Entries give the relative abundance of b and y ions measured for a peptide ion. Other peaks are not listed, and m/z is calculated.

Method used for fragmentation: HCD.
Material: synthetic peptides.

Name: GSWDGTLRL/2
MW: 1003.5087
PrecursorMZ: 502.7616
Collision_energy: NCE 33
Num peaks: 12
132.102 2 y1
145.061 7 b2
288.203 7 y2
331.140 1 b3
401.287 9 y3
430.735 2 y7++
437.214 1 b8++
446.167 2 b4
502.335 13 y4
559.356 86 y5
674.383 100 y6
860.462 16 y7

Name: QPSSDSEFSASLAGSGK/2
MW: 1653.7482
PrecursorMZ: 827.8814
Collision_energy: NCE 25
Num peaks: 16
204.134 18 y2
291.166 18 y3
348.188 59 y4
419.225 53 y5
532.309 24 y6
619.341 53 y7
690.378 35 y8
715.326 6 y15++
763.852 18 y16++
777.410 100 y9
924.479 100 y10
1053.521 41 y11
1140.553 59 y12
1255.580 18 y13
1342.612 12 y14
1429.644 18 y15

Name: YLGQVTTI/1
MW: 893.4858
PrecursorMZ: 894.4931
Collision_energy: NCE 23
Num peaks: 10
233.150 2 y2
277.155 10 b2
334.197 3 y3
433.266 6 y4
462.235 48 b4
561.303 100 b5
618.346 18 y6
662.351 44 b6
731.430 1 y7
763.398 34 b7